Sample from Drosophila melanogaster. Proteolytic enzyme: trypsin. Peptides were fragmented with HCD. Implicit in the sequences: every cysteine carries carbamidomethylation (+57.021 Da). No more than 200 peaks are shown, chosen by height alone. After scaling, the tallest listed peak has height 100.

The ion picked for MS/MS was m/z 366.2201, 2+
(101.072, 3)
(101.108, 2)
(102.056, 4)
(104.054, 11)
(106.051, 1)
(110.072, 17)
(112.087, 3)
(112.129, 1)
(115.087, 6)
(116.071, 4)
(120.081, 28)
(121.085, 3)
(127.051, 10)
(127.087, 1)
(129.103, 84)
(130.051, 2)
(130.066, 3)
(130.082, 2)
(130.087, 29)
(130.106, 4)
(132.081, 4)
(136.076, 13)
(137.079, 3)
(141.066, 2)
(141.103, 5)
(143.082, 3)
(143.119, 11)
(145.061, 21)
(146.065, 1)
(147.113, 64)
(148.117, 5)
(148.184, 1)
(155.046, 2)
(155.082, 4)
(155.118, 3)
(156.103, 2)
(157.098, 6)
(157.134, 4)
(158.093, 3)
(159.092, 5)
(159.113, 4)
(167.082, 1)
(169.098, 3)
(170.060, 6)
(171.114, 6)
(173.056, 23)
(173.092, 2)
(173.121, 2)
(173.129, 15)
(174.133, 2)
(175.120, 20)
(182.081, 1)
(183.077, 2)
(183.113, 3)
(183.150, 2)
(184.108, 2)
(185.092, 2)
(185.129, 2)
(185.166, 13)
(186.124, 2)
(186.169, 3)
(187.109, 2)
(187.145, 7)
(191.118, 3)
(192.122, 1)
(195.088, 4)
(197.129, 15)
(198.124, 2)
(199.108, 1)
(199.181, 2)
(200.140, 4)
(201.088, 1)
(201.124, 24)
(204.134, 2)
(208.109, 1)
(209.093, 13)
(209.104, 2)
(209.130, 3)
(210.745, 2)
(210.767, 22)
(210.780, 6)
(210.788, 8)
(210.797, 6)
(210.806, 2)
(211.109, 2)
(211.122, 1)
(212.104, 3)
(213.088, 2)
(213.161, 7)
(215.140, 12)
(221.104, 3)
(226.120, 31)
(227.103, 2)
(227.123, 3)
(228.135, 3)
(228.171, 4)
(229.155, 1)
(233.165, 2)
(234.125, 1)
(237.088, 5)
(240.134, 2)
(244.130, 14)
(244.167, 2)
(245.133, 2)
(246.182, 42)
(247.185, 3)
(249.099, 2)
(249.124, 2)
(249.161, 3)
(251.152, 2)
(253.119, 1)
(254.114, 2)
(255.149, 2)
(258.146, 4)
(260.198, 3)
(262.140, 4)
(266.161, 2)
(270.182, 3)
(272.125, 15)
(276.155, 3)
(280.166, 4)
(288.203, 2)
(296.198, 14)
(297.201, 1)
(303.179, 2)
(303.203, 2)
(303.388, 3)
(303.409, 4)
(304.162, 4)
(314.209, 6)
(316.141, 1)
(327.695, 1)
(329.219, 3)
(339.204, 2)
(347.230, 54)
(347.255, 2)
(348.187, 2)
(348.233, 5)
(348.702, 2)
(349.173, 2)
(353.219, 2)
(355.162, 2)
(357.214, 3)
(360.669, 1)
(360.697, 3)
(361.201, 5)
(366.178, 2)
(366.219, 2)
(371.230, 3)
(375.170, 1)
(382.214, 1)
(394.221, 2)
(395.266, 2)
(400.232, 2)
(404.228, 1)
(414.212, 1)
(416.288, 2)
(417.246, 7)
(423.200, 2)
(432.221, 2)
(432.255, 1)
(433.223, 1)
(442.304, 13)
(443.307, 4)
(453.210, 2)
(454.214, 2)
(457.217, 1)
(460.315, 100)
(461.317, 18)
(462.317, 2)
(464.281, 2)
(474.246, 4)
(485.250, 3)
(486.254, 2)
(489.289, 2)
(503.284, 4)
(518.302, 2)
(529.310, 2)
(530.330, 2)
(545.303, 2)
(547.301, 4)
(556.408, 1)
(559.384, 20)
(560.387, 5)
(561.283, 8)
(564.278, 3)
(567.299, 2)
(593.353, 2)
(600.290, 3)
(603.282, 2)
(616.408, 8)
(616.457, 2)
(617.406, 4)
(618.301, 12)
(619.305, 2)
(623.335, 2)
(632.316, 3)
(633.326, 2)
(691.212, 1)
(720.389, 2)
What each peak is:
147.113: y1 +K
246.182: y2 +V
347.230: y3 +T
460.315: y4 +I
559.384: y5 +V
616.408: y6 +G
173.056: b2 +DG
272.125: b3 +V
129.103: y1-H2O
130.087: y1-NH3
228.171: y2-H2O
229.155: y2-NH3
329.219: y3-H2O
442.304: y4-H2O
155.046: b2-H2O
254.114: b3-H2O
145.061: a2
244.130: a3
357.214: prec-H2O^2+
366.219: prec^2+
270.182: int(GVI)
296.198: int(VIT-H2O)
314.209: int(VIT)
371.230: int(GVIT)
101.108: imm(K)
146.065: a2 isotope
148.117: y1 isotope
245.133: a3 isotope
247.185: y2 isotope
297.201: int(VIT-H2O) isotope
348.233: y3 isotope
443.307: y4-H2O isotope
461.317: y4 isotope
462.317: y4 2nd isotope
560.387: y5 isotope
617.406: y6 isotope
Candidate peptides:
  DGVITVK: 99%
Calculated monoisotopic mass: 730.4225 Da | Explained intensity: 47% | Neutral mass: 730.426 Da